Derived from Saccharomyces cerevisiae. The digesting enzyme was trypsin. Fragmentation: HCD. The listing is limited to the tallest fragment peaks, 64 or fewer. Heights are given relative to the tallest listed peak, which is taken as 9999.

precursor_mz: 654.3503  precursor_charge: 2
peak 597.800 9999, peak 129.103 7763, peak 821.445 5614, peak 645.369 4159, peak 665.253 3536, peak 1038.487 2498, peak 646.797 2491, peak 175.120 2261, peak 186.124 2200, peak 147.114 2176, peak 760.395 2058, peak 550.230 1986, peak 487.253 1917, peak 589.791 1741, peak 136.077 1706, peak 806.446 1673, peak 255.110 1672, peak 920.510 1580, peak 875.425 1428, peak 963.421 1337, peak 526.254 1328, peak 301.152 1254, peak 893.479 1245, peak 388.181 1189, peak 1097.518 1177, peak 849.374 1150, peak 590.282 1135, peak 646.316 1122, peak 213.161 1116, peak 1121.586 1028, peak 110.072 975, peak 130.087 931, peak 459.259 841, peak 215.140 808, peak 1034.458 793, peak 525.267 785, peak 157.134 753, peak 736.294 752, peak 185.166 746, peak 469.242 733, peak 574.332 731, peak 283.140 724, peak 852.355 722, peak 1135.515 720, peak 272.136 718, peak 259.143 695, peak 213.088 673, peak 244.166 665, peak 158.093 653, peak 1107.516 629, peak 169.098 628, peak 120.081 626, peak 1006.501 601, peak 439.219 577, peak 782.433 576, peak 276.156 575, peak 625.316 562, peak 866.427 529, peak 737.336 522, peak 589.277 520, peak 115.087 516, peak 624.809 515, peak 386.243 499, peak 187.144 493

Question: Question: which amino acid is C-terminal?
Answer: The residue is lysine (K).

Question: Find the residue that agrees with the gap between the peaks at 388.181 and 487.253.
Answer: Spacing 99.072 -> valine (V), residue mass 99.068.

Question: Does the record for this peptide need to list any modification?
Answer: Yes, specifically deamidation on N2.

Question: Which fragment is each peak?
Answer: 147.114 [y(1)], 276.156 [y(2)], 439.219 [y(3)], 526.254 [y(4)], 625.316 [y(5)], 821.445 [y(7)], 920.510 [y(8)], 388.181 [b(4)], 487.253 [b(5)], 782.433 [b(8)], 129.103 [y(1)-H2O], 130.087 [y(1)-NH3], 469.242 [b(5)-H2O], 459.259 [a(5)], 301.152 [int(N(+0.98)GK)], 136.077 [Imm-Y]

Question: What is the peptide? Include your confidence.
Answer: SN(+0.98)GKVPVVSYEK
Match probability: 0.95

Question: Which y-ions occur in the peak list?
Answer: y1, y2, y3, y4, y5, y7 and y8.

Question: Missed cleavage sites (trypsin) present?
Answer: Count: 1. Location: after K4.

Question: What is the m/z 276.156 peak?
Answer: Identity of m/z 276.156: y(2) - the last 2 residues (EK), charge 1+.

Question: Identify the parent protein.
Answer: Leucine--tRNA ligase, mitochondrial (NAM2, P11325), residues 635 to 646.